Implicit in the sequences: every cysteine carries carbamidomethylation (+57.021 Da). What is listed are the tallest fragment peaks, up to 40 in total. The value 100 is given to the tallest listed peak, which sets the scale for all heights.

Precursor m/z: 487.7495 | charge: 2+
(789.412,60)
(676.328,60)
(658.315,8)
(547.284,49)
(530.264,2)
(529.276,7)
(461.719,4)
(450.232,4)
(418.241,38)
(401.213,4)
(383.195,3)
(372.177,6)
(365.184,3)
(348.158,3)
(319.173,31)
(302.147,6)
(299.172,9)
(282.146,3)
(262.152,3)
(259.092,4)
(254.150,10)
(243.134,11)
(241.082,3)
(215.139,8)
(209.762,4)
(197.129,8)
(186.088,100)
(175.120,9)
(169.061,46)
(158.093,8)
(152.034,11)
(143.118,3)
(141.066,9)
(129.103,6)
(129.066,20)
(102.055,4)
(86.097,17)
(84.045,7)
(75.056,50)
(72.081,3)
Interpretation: GQLEEVGSR
Reliability: 0.99
PTMs: none | Precursor error: +1.6 ppm | Explained intensity: 79% | Bonds covered: 7 of 8 | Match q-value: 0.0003 | Neutral mass: 973.484 Da | Order not fixed by the main ion series: G1-Q2
Matched peaks:
(789.412,60) "y7"
(676.328,60) "y6"
(658.315,8) "y6-H2O"
(547.284,49) "y5"
(530.264,2) "y5-NH3"
(529.276,7) "y5-H2O"
(461.719,4) "?"
(450.232,4) "y8-H2O^2+"
(418.241,38) "y4"
(401.213,4) "y4-NH3"
(383.195,3) "?"
(372.177,6) "int. LEE"
(365.184,3) "?"
(348.158,3) "?"
(319.173,31) "y3"
(302.147,6) "y3-NH3"
(299.172,9) "b3"
(282.146,3) "b3-NH3"
(262.152,3) "y2"
(259.092,4) "int. EE"
(254.150,10) "?"
(243.134,11) "int. LE"
(241.082,3) "int. EE-H2O"
(215.139,8) "int. LE-CO"
(209.762,4) "?"
(197.129,8) "?"
(186.088,100) "b2"
(175.120,9) "y1"
(169.061,46) "b2-NH3"
(158.093,8) "a2"
(152.034,11) "?"
(143.118,3) "?"
(141.066,9) "?"
(129.103,6) "?"
(129.066,20) "?"
(102.055,4) "imm. E"
(86.097,17) "imm. L/I"
(84.045,7) "imm. E-H2O"
(75.056,50) "?"
(72.081,3) "imm. V"

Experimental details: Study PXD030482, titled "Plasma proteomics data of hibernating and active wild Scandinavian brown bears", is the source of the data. The sample derives from Ursus arctos arctos. Plasma proteomics of wild subadult Scandinavian brown bears sampled during hibernation (winter) and in the active state (summer). Paired winter and summer samples from the same bears allow identification of proteins linked to hibernation physiology. Conditions of this sample: material: blood plasma (EDTA); extract: 50K MWCO filter permeate. Proteolysis was carried out with trypsin. Acquisition: HCD on Q Exactive HF.